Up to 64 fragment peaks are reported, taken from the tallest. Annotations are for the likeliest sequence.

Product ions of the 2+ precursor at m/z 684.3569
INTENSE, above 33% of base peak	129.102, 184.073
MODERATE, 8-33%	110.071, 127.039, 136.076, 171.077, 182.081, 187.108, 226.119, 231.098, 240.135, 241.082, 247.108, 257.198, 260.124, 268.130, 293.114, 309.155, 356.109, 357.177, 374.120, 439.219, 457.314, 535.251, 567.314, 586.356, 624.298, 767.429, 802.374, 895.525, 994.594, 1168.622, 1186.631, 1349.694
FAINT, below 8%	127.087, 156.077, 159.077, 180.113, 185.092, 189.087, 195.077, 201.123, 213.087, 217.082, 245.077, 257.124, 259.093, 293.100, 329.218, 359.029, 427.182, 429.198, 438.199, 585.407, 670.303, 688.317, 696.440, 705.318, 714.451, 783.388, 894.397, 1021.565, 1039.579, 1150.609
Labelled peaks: 182.081: y1 +Y, 439.219: y3 +KE, 567.314: y4 +K, 767.429: y6 +SL, 895.525: y7 +K, 994.594: y8 +V, 259.093: b2 +EE, 374.120: b3 +D, 688.317: b6 +VKS, 1186.631: b10, 293.114: y2-H2O, 241.082: b2-H2O, 356.109: b3-H2O, 670.303: b6-H2O, 783.388: b7-H2O, 1039.579: b9-H2O, 1168.622: b10-H2O, 231.098: a2, 329.218: int(KSL), 457.314: int(KSLK), 136.076: imm. Y
Plausible peptides:
1. EEDVKSLKKEY (99%)
Elemental formula: C60H98N14O22
Calculated monoisotopic mass: 1366.6980 Da
From protein: Receptor-interacting serine/threonine-protein kinase 1 (RIPK1, Q13546)
Residues: 298-308
Species: Homo sapiens
Neutral mass: 1366.699 Da
Order taken from the database: K9-E10

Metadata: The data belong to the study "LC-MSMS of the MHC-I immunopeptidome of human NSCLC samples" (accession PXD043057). Biological source: Homo sapiens. The sample: material: lung tumor tissue; clinical group: non-small cell lung carcinoma; extract: MHC class I immunoprecipitation (W6/32), eluted peptides. Take into account that no protease digestion was applied to these peptides. Note that the instrument was orbitrap.